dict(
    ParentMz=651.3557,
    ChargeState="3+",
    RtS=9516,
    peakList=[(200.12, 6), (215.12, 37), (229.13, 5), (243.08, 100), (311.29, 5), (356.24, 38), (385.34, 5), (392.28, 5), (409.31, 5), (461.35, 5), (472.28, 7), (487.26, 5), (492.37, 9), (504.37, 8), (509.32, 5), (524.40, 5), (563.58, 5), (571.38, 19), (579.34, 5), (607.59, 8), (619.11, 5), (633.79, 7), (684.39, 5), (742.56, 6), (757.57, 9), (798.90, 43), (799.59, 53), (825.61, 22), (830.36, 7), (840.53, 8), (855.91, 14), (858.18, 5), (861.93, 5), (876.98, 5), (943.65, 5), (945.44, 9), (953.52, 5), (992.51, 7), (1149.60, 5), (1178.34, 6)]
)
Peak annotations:
- 385.34: y3 +LPR
- 472.28: y4 +S
- 571.38: y5 +V
- 757.57: y7 +SV
- 504.37: y9^2 +HL
- 798.90: y15^2
- 855.91: y16^2 +I
- 243.08: b2 +LE
- 356.24: b3 +I
- 524.40: b5 +PA
- 945.44: b9
- 215.12: a2
Match: LEIPAGC[+57.0215]GFHLSVVSLPR - 99%
Modified residues: carbamidomethylation on C7 | Calculated mass: 1951.0350 Da | Precursor mass error: +5.3 ppm | Matched intensity: 57% | Observed mass: 1951.045 Da

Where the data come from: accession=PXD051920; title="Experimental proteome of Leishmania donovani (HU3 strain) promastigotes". Material from Leishmania donovani was analysed. Proteolytic enzyme: trypsin. The mass spectrometer used for acquisition was LTQ Orbitrap Velos. The fragment scans are low resolution (about ±0.5 m/z).